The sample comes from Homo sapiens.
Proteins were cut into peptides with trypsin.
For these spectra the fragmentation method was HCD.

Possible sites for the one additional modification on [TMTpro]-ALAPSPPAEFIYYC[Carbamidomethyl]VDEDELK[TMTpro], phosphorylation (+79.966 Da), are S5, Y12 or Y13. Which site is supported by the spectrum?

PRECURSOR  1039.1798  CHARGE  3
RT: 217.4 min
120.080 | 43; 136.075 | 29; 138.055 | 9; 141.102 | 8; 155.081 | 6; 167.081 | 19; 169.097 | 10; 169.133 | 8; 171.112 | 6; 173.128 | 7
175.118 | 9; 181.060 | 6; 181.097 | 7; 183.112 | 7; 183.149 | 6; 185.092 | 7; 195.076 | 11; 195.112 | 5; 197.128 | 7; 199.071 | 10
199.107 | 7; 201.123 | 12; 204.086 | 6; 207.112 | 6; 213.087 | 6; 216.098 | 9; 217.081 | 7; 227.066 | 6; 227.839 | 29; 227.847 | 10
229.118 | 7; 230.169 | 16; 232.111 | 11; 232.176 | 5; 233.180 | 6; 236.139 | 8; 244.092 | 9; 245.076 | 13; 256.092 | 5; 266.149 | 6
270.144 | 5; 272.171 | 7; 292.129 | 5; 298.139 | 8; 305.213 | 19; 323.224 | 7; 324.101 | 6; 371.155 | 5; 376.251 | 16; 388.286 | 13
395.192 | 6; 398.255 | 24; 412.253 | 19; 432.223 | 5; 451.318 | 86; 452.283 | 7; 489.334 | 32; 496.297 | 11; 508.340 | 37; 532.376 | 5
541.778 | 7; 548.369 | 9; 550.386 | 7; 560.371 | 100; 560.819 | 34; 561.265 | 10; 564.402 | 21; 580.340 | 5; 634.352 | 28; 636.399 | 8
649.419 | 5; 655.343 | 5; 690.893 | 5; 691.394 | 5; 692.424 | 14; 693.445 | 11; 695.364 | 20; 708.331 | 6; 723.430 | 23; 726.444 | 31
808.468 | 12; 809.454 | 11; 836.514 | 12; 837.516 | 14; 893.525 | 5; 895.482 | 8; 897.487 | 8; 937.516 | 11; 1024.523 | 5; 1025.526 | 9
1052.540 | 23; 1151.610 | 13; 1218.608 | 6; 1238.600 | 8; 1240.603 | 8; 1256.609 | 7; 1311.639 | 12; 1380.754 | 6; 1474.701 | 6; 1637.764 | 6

b9 at 1218.608 and y10 at 1637.764: consistent with S5, not with Y12. b9 at 1218.608, y9 at 1474.701 and y10 at 1637.764 can be matched with the modification on S5, but not with it on Y13. S5 bears the modification, and the peptide is [TMTpro]-ALAPS[Phospho]PPAEFIYYC[Carbamidomethyl]VDEDELK[TMTpro].

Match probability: 99%
Ions assigned: 120.08: imm F, 136.08: imm Y, 266.15: int. PPA, 298.14: int. PAE, 305.21: tag ion, 376.25: b1, 395.19: int. PPAE, 451.32: y1, 489.33: b2, 532.38: a3, 560.37: b3, 564.40: y2, 655.34: int. PPAEFI, 693.45: y3, 726.44: b5-H3PO4, 808.47: y4, 937.52: y5, 1052.54: y6, 1151.61: y7, 1218.61: b9, 1311.64: y8, 1474.70: y9, 1637.76: y10